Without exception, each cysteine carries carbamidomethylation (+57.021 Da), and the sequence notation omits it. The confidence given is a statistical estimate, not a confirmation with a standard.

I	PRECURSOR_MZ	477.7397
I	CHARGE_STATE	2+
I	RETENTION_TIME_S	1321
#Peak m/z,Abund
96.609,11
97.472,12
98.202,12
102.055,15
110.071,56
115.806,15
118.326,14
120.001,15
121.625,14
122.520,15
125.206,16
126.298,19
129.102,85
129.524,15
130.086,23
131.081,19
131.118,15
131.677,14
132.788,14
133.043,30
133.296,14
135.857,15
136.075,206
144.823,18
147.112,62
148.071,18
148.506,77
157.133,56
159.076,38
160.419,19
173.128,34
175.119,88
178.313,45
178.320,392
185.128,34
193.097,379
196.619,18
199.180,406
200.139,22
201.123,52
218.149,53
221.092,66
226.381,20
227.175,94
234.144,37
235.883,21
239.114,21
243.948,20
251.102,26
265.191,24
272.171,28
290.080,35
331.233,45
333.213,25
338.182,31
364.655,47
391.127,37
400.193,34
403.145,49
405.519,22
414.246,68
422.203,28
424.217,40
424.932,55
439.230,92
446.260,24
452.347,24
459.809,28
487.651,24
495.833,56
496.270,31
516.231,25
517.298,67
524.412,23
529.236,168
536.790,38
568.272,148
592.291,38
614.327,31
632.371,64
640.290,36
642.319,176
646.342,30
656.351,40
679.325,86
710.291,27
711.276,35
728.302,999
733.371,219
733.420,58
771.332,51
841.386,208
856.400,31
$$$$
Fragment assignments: 175.119: y1, 338.182: y2, 439.230: y3, 568.272: y4, 728.302: y5, 364.655: y5^2, 841.386: y6, 227.175: b2, 422.203: y3-NH3, 710.291: y5-H2O, 711.276: y5-NH3, 199.180: a2, 391.127: internal CET, 102.055: imm. E, 133.043: imm. C(cam), 136.075: imm. Y
Candidate sequences:
1. IICETYR, near certain, 99%
Formula: C41H67N11O13S
Theoretical neutral mass: 953.4641 Da
Error: +0.8 ppm
Explained intensity: 40%
Bond coverage: 6 of 6
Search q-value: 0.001
Order not fixed by the main ion series: none
Probably co-isolated: GYSEADIAK, charge 2, m/z 477.23; its peaks: 147.112: y1, 218.149: y2, 221.092: b2, 331.233: y3, 446.260: y4, 517.298: y5, 646.342: y6, 733.371: y7

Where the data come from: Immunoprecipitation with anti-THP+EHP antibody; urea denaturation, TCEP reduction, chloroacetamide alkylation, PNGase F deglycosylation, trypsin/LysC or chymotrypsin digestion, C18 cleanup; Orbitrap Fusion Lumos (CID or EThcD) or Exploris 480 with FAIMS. Conditions of this sample: organism: Homo sapiens; method: Orbitrap Fusion Lumos, trypsin digest, EThcD. The proteins were cleaved with trypsin. The data were collected using HCD fragmentation.